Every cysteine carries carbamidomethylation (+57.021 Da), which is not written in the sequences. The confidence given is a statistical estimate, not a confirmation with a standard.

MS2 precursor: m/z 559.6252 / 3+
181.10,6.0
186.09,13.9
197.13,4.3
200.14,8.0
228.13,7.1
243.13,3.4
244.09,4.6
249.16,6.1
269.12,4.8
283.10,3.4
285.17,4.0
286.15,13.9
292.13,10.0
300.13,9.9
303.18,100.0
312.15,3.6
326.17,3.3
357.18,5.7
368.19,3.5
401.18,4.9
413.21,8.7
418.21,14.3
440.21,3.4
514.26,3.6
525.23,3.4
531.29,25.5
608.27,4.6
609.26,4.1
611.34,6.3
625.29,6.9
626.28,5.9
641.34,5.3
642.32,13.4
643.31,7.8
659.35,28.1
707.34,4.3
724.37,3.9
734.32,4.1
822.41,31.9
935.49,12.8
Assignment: NANLETVLYQIDQR - 0.99
Modified residues: none; Chemical formula: C72H117N21O25; Theoretical neutral mass: 1675.8529 Da; Mass error: +0.5 ppm; Share of listed intensity explained: 84%; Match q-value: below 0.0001; From protein: Trichohyalin-plectin-homology domain-containing protein (LMXM_13_1110, E9APD5); Protein positions: 204-217; Taxon: Leishmania mexicana; Observed mass: 1675.854 Da; Residues the ladder does not order: N1-A2, E5-V7, Q13-R14
Peak labels:
181.10,6.0 <unknown>
186.09,13.9 <b2>
197.13,4.3 <unknown>
200.14,8.0 <internal NL-CO>
228.13,7.1 <internal NL>
243.13,3.4 <internal LE>
244.09,4.6 <internal DQ>
249.16,6.1 <unknown>
269.12,4.8 <unknown>
283.10,3.4 <b3-NH3>
285.17,4.0 <y2-H2O>
286.15,13.9 <y2-NH3>
292.13,10.0 <internal YQ>
300.13,9.9 <b3>
303.18,100.0 <y2>
312.15,3.6 <unknown>
326.17,3.3 <unknown>
357.18,5.7 <internal NLE>
368.19,3.5 <unknown>
401.18,4.9 <y3-NH3>
413.21,8.7 <b4>
418.21,14.3 <y3>
440.21,3.4 <unknown>
514.26,3.6 <y4-NH3>
525.23,3.4 <b5-NH3>
531.29,25.5 <y4>
608.27,4.6 <unknown>
609.26,4.1 <unknown>
611.34,6.3 <unknown>
625.29,6.9 <b6-H2O>
626.28,5.9 <b6-NH3>
641.34,5.3 <y5-H2O>
642.32,13.4 <y5-NH3>
643.31,7.8 <unknown>
659.35,28.1 <y5>
707.34,4.3 <unknown>
724.37,3.9 <b7-H2O>
734.32,4.1 <unknown>
822.41,31.9 <y6>
935.49,12.8 <y7>

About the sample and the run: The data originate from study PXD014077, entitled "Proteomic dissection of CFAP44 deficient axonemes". The sample was prepared from Leishmania mexicana MHOM/GT/2001/U1103. Sample details: strain: MHOM/GT/2001/U1103 Cas9 T7; material: flagellar skeletons (axonemes) of promastigotes; genotype: parental (Cas9 T7); extract: detergent- and salt-insoluble flagellar skeleton fraction. Protease used: trypsin. The spectra come from Q Exactive, and fragmentation was by HCD.